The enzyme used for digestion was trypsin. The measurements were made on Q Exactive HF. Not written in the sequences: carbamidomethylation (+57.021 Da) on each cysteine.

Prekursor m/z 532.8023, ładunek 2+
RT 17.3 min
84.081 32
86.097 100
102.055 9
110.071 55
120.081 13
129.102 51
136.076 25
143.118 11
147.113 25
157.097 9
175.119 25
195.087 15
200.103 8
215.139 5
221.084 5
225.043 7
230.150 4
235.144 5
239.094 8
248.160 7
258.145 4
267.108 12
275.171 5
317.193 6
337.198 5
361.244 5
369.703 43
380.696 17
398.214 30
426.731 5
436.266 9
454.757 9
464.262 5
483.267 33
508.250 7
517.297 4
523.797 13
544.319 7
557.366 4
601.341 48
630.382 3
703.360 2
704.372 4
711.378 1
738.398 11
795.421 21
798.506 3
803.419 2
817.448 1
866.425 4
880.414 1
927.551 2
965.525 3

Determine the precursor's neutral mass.
By the relation M = (m/z − 1.00728) × 2, M is 1063.590 Da.

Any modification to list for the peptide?
No, none to report.

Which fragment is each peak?
Imm-L/I 86.097; Imm-H 110.071; a2 129.102; b2 157.097; y1 175.119; int GH 195.087; y3 317.193; y7++ 369.703; y8++ 398.214; a5 436.266; y9++ 454.757; b5 464.262; y10++ 483.267; precursor-H2O++ 523.797; y5 544.319; y6 601.341; y7 738.398; y8 795.421; y10 965.525

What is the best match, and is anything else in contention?
VGIGHGNLAAR
ID confidence: very strong, 99%

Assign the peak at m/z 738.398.
m/z 738.398: y7, the last 7 residues (HGNLAAR), charge 1+.